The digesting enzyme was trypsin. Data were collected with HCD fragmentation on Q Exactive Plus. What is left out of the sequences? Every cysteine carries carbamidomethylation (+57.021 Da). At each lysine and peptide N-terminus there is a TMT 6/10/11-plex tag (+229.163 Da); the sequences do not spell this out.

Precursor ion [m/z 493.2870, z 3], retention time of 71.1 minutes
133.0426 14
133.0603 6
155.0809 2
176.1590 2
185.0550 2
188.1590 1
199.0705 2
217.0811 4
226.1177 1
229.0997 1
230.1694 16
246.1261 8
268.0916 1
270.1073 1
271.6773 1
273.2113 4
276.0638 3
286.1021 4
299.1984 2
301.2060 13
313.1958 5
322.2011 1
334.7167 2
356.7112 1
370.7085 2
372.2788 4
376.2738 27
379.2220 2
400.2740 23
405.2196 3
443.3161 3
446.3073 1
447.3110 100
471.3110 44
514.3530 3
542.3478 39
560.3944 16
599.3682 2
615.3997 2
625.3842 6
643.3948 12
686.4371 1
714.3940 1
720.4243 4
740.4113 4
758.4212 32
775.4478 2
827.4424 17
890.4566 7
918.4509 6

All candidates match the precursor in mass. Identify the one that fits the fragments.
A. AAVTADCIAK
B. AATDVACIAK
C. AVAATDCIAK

Choose C, AVAATDCIAK. Looking at matched b and y ions, we get 9 for A, 7 for B and 11 for C.

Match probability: 99%
Peak annotations: imm C(cam) = 133.0426, int TD-18 = 199.0705, int TD = 217.0811, whole tag = 230.1694, a1 = 273.2113, int DC = 276.0638, b1 = 301.2060, a2 = 372.2788, y1 = 376.2738, b2 = 400.2740, a3 = 443.3161, y2 = 447.3110, b3 = 471.3110, a4 = 514.3530, b4 = 542.3478, y3 = 560.3944, a5 = 615.3997, b5-18 = 625.3842, b5 = 643.3948, y4 = 720.4243, b6-18 = 740.4113, b6 = 758.4212, a7 = 890.4566, b7 = 918.4509